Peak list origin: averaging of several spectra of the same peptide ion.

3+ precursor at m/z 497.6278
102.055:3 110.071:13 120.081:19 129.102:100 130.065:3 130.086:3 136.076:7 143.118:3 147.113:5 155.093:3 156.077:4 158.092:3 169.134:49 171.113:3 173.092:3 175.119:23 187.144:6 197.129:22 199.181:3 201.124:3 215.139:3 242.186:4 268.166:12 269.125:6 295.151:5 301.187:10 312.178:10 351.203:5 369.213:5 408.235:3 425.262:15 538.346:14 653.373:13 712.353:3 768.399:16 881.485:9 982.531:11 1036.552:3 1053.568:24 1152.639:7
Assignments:
175.119  y1 +R
312.178  y2 +H
425.262  y3 +L
538.346  y4 +I
653.373  y5 +D
768.399  y6 +D
881.485  y7 +L
982.531  y8 +T
1053.568  y9 +A
1152.639  y10 +V
242.186  b2 +IK
158.092  y1-NH3
295.151  y2-NH3
408.235  y3-NH3
268.166  internal PVA
369.213  internal PVAT
110.071  H immonium
Match: IKPVATLDDILHR
Estimated probability: 0.99
Mods: none
Monoisotopic mass: 1489.8617 Da
Explained intensity: 41%
Backbone bonds with an ion: 11 of 12
Order not shown by the fragments: I1-K2

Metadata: The sample is from Escherichia coli. Fragmentation type: HCD.